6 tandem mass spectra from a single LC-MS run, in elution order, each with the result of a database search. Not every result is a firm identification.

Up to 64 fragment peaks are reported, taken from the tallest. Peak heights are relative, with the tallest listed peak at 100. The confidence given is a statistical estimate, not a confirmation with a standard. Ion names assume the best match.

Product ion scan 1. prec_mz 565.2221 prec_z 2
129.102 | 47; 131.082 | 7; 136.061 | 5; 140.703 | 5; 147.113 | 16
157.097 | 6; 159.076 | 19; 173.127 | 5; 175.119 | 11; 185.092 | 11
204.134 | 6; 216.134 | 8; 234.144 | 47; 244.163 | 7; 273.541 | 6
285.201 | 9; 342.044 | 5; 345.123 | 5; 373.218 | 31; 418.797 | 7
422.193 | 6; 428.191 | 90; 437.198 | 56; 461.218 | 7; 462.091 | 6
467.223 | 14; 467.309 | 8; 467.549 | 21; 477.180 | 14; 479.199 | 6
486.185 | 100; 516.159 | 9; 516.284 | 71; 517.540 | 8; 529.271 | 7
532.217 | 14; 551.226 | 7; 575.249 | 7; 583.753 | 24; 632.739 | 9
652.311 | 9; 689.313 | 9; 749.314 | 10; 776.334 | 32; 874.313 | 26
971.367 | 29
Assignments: 131.08 is a2 | 159.08 is b2 | 175.12 is y1 | 345.12 is int(PSC[Carbamidomethyl]) | 373.22 is y3 | 437.20 is y8-H3PO4²⁺ | 477.18 is y8-H2O²⁺ | 486.19 is y8²⁺ | 529.27 is y5-H3PO4 | 689.31 is y6-H3PO4 | 776.33 is y7-H3PO4 | 874.31 is y7 | 971.37 is y8
Best match: ASPSC[Carbamidomethyl]SS[Phospho]PTR
Certainty: uncertain, 60%
Not ruled out: ASPSC[Carbamidomethyl]S[Phospho]SPTR [outside chance, 30%]
The site of the modification is ambiguous.
Protein match: NOP protein chaperone 1 (NOPCHAP1, Q8N5I9)

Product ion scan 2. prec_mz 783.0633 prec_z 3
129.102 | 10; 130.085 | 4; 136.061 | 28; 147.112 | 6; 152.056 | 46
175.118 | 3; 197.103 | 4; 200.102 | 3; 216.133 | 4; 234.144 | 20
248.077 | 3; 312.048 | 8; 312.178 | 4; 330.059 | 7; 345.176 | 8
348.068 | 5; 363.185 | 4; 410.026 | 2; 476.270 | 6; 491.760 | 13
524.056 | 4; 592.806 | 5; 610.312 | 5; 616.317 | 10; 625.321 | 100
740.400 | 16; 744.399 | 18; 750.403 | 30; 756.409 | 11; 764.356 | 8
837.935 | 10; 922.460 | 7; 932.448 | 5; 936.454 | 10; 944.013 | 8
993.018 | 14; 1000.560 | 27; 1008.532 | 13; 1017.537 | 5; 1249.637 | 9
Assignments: 129.10 is y1-H2O | 130.09 is y1-NH3 | 147.11 is y1 | 197.10 is b2-NH3 | 216.13 is y2-H2O | 234.14 is y2 | 345.18 is y3-H2O | 363.19 is y3 | 476.27 is y4 | 491.76 is b9²⁺ | 625.32 is b12-H3PO4²⁺ | 750.40 is p-H3PO4³⁺ | 764.36 is b14-H2O²⁺ | 837.94 is b16-H3PO4²⁺ | 936.45 is b17²⁺ | 944.01 is b18-H3PO4²⁺ | 1000.56 is y9 | 1008.53 is b19-H3PO4²⁺ | 1249.64 is b12-H3PO4
Best match: GRLPNNSSRPST[Phospho]PTINVLESK
Certainty: favoured, 70%
Not ruled out: GRLPNNSSRPS[Phospho]TPTINVLESK [outside chance, 20%]; anything else [outside chance, 10%]
The site of the modification is ambiguous.
Protein match: Histone-lysine N-methyltransferase EZH2 (EZH2, Q15910)

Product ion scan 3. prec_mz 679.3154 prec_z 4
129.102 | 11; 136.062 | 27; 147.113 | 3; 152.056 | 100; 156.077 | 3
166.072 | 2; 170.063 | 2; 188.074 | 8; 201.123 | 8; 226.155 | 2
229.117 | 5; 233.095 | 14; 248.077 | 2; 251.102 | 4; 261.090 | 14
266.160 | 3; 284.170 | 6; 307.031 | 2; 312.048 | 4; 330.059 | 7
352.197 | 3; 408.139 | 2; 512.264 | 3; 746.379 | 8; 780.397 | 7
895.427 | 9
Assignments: 129.10 is y1-H2O | 147.11 is y1 | 233.10 is a2 | 261.09 is b2 | 266.16 is y2-H2O | 284.17 is y2 | 512.26 is y8²⁺ | 746.38 is y12²⁺ | 780.40 is y6 | 895.43 is y7
Best match: MEVEDGLGS[Phospho]PKPEEIKDFSYVHK
Certainty: probable, 90%
Calculated mass: 2713.2347 Da
Error: -0.8 ppm
Intensity explained: 30%
Protein match: Mediator of RNA polymerase II transcription subunit 13-like (MED13L, Q71F56)

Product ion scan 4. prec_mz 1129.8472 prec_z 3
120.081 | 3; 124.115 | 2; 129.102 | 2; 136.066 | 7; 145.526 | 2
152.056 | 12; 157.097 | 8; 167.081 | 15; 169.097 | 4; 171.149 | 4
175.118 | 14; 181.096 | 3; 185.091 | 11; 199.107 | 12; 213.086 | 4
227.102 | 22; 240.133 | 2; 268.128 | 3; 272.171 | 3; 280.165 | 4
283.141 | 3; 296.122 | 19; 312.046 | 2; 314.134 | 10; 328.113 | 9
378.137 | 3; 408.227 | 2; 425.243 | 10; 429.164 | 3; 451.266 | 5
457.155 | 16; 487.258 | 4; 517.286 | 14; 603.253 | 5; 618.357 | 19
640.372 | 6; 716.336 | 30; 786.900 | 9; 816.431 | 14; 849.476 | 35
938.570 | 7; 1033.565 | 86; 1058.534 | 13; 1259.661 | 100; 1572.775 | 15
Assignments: 157.10 is int(PS-CO) | 167.08 is int(PS-H2O) | 175.12 is y1 | 181.10 is int(TP-H2O) | 185.09 is int(PS) | 199.11 is int(TP) | 213.09 is int(PD) | 227.10 is int(PE) | 280.17 is b3-H3PO4 | 296.12 is int(TPD-H2O) | 314.13 is int(TPD) | 328.11 is int(PDD) | 378.14 is b3 | 425.24 is y7²⁺ | 451.27 is y3 | 457.16 is int(PDDE) | 517.29 is y9²⁺ | 603.25 is int(PS[Phospho]PLQ) | 618.36 is b6-H3PO4 | 716.34 is b6 | 786.90 is y14²⁺ | 849.48 is y7 | 1033.57 is y9 | 1259.66 is y11 | 1572.78 is y14
Best match: IPS[Phospho]PLQPEMQGTPDDEPSEPEPSPSTLIYR
Certainty: probable, 90%
Calculated mass: 3386.5265 Da
Error: -2.0 ppm
Intensity explained: 83%
Protein match: Protein lin-37 homolog (LIN37, Q96GY3)

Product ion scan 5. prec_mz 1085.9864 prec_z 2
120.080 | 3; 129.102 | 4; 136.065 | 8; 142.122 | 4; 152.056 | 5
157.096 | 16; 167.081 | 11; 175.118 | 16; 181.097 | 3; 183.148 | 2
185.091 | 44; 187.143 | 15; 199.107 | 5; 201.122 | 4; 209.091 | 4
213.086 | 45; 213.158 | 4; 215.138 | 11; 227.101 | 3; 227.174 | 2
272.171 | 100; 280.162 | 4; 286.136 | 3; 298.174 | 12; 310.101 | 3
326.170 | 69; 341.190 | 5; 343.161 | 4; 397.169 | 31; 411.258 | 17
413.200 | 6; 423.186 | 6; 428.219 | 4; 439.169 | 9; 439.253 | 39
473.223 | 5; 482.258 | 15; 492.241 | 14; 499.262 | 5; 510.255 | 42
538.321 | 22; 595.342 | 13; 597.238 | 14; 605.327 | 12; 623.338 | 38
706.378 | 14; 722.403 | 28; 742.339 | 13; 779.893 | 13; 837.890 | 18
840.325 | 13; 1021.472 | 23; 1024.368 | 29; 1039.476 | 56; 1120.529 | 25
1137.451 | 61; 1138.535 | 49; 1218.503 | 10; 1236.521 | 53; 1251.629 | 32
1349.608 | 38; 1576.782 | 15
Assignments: 175.12 is y1 | 187.14 is a2 | 215.14 is b2 | 272.17 is y2 | 326.17 is int(PDI) | 341.19 is y3-H3PO4 | 397.17 is int(PSPD) | 413.20 is int(SPDI) | 428.22 is y4-H3PO4 | 439.17 is y3 | 439.25 is int(PDII) | 499.26 is y5-H3PO4 | 510.26 is int(PSPDI) | 538.32 is int(PDIIV) | 597.24 is y5 | 623.34 is int(PSPDII) | 706.38 is b7-H2O | 742.34 is y7-H3PO4 | 837.89 is y15-H3PO4²⁺ | 840.33 is y7 | 1024.37 is y9-H3PO4 | 1137.45 is y10-H3PO4 | 1236.52 is y11-H3PO4 | 1349.61 is y12-H3PO4
Best match: LTPSPDIIVLS[Phospho]DNEASS[Phospho]PR
Certainty: secure, 99%
Calculated mass: 2169.9596 Da
Error: -0.6 ppm
Intensity explained: 56%
Protein match: Transcriptional repressor p66-beta (GATAD2B, Q8WXI9)

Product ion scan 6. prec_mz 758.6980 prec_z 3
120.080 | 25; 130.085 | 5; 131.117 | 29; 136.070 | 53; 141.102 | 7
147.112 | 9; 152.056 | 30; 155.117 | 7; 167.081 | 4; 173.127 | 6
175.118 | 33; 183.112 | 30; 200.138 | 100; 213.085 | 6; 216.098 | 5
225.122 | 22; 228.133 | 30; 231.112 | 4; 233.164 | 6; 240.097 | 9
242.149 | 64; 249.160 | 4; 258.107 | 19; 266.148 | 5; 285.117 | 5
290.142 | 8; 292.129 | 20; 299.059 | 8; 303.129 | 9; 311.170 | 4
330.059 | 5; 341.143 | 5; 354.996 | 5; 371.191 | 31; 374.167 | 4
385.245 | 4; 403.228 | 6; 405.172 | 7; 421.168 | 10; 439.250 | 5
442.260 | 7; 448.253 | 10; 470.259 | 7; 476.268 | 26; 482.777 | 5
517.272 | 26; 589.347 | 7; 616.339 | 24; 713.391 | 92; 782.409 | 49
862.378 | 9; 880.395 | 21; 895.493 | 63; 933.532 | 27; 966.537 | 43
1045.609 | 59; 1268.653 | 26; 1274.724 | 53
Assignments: 120.08 is imm(F) | 175.12 is y1 | 200.14 is a2 | 216.10 is int(SQ) | 228.13 is b2 | 240.10 is int(QE-H2O) | 258.11 is int(QE) | 285.12 is int(SSQ-H2O) | 290.14 is y2 | 292.13 is int(YQ) | 303.13 is int(SSQ) | 311.17 is int(PVN) | 374.17 is b3-NH3 | 403.23 is y3 | 405.17 is int(QEF) | 421.17 is int(YQE) | 448.25 is y8-H3PO4²⁺ | 517.27 is y4 | 616.34 is y5 | 713.39 is y6 | 782.41 is y7-H3PO4 | 862.38 is y7-H2O | 880.40 is y7 | 895.49 is y8-H3PO4 | 966.54 is y9-H3PO4 | 1268.65 is y12-H3PO4
Best match: NIYQEFLSSQALS[Phospho]PVNIDR
Certainty: secure, 99%
Calculated mass: 2273.0729 Da
Error: -0.3 ppm
Intensity explained: 55%
Protein match: Regulator of G-protein signaling 14 (RGS14, O43566)

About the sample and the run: Species sampled: Homo sapiens. Sample details: material: cancer cell line. Peptides were produced with trypsin as the protease. Instrument | Q Exactive Plus.